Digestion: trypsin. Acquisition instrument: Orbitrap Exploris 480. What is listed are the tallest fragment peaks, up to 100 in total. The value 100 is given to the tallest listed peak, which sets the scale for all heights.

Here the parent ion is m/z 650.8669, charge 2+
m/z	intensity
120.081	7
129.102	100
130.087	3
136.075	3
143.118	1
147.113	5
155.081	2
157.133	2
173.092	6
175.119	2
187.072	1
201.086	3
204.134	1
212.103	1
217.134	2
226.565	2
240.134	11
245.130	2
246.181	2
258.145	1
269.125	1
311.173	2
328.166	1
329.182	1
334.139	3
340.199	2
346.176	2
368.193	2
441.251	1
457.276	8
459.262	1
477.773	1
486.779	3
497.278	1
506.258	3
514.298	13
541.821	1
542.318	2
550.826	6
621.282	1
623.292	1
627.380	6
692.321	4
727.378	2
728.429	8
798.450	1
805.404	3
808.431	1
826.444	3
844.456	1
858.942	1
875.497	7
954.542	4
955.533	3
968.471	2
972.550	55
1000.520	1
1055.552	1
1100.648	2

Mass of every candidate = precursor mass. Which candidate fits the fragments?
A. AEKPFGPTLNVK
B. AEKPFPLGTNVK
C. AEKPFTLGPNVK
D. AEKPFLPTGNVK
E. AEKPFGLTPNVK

The answer is C, AEKPFTLGPNVK. Count the b and y ions that match: 12 for A, 11 for B, 15 for C, 11 for D and 13 for E.

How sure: near certain, 99%
Annotation:
| m/z | ion |
|---|---|
| 147.113 | y1 |
| 246.181 | y2 |
| 457.276 | y4 |
| 514.298 | y5 |
| 627.380 | y6 |
| 728.429 | y7 |
| 875.497 | y8 |
| 972.550 | y9 |
| 486.779 | y9^2 |
| 1100.648 | y10 |
| 550.826 | y10^2 |
| 201.086 | b2 |
| 329.182 | b3 |
| 844.456 | b8 |
| 1055.552 | b10 |
| 129.102 | y1-H2O |
| 130.087 | y1-NH3 |
| 954.542 | y9-H2O |
| 477.773 | y9-H2O^2 |
| 541.821 | y10-H2O^2 |
| 542.318 | y10-NH3^2 |
| 311.173 | b3-H2O |
| 826.444 | b8-H2O |
| 173.092 | a2 |
| 155.081 | GP internal |
| 212.103 | PN internal |
| 217.134 | PF-CO internal |
| 240.134 | EK-H2O internal |
| 245.130 | PF internal |
| 258.145 | EK internal |
| 269.125 | GPN internal |
| 328.166 | PFT-H2O internal |
| 346.176 | PFT internal |
| 368.193 | GPNV internal |
| 459.262 | PFTL internal |
| 120.081 | F immonium |